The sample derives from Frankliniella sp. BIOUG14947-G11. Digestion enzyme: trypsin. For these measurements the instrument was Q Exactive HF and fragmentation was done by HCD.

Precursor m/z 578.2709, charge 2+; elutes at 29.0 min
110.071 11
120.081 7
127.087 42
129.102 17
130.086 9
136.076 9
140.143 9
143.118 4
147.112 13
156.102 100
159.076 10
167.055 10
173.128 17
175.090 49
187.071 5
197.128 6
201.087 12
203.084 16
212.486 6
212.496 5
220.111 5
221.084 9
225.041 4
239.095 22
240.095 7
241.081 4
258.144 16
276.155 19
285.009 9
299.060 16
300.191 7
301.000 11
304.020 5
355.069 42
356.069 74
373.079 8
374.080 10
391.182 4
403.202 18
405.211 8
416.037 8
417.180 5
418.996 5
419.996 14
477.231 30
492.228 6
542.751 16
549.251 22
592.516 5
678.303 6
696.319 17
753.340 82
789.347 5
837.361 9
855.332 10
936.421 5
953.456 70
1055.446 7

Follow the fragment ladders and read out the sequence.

In neutral form, the 2+ precursor at m/z 578.2709 has a mass of 1154.527 Da.

y ions, from the C-terminus, starting at water plus a proton (19.018):
y1 147.112: +128.094 = K
y2 276.155: +129.043 = E
y3 391.182: +115.027 = D
y4 492.228: +101.046 = T
y5 549.251: +57.023 = G
y6 696.319: +147.068 = F
y7 753.340: +57.021 = G
y? 953.456: +200.116 = a gap (could be L/I + S, or T + V, in either order)
From the final y ion to the whole peptide (MH+): 202.08 = a gap (could be A + M, or C + V, or D + S, or T + T, in either order)

b ions: N-terminus first, starting mass one proton (1.007):
b2 203.084: +202.077 = a gap (could be A + M, or C + V, or D + S, or T + T, in either order)
b? 403.202: +200.118 = a gap (could be L/I + S, or T + V, in either order)

Result: <gap 202.077><gap 200.118>GFGTDEK, incomplete where a mass is shown.

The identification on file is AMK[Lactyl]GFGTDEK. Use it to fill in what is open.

The gap of 202.077 is AM, calculated 202.078.
The gap of 200.118 is K[Lactyl], calculated 200.116.
The whole peptide comes to 1154.528 Da, against 1154.527 measured.

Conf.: 90%
Fragment annotation: 120.081 F immonium, 129.102 y1-H2O, 130.086 y1-NH3, 147.112 y1, 159.076 GT internal, 175.090 a2, 203.084 b2, 258.144 y2-H2O, 276.155 y2, 391.182 y3, 403.202 b3, 405.211 K[Lactyl]GF internal, 477.231 y8^2, 492.228 y4, 542.751 y9^2, 549.251 y5, 678.303 y6-H2O, 696.319 y6, 753.340 y7, 936.421 y8-NH3, 953.456 y8